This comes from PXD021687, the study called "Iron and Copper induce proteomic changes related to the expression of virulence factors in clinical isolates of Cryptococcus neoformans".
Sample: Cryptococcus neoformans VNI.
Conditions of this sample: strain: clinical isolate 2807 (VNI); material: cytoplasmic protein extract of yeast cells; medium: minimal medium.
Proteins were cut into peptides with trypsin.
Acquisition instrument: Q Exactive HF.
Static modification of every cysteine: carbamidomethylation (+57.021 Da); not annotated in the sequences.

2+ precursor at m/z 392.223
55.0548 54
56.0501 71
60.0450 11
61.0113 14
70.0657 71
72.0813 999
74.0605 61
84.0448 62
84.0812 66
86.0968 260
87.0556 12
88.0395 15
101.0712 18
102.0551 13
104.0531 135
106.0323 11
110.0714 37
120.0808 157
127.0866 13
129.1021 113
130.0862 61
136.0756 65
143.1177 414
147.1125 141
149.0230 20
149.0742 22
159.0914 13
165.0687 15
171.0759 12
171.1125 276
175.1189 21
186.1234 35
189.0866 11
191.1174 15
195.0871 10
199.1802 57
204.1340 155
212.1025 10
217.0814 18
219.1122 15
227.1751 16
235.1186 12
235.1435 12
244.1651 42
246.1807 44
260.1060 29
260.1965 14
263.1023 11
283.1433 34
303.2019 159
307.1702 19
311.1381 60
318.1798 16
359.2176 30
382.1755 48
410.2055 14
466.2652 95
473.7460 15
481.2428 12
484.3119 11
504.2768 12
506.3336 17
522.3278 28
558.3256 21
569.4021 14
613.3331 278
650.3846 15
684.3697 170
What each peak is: y1 +K 147.1125 | y2 +G 204.1340 | y3 +V 303.2019 | y4 +Y 466.2652 | y5 +F 613.3331 | y5++ 307.1702 | y6 +A 684.3697 | b2 +VA 171.1125 | b3 +F 318.1798 | b4 +Y 481.2428 | y1-H2O 129.1021 | y1-NH3 130.0862 | y2-H2O 186.1234 | a2 143.1177 | int. AF-CO 191.1174 | int. AF 219.1122 | int. FY-CO 283.1433 | int. FY 311.1381 | int. AFY 382.1755 | int. FYV 410.2055 | immonium V 72.0813 | immonium K-NH3 84.0812 | immonium F 120.0808 | immonium Y 136.0756
ID: VAFYVGK (0.99)
Mods: none
Explained intensity: 71%
Cleavages seen: 6 of 6
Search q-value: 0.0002
Source protein: DUF427 domain-containing protein (CNAG_00711, J9VHI2)
Protein's organism: Cryptococcus neoformans
Measured neutral mass: 782.431 Da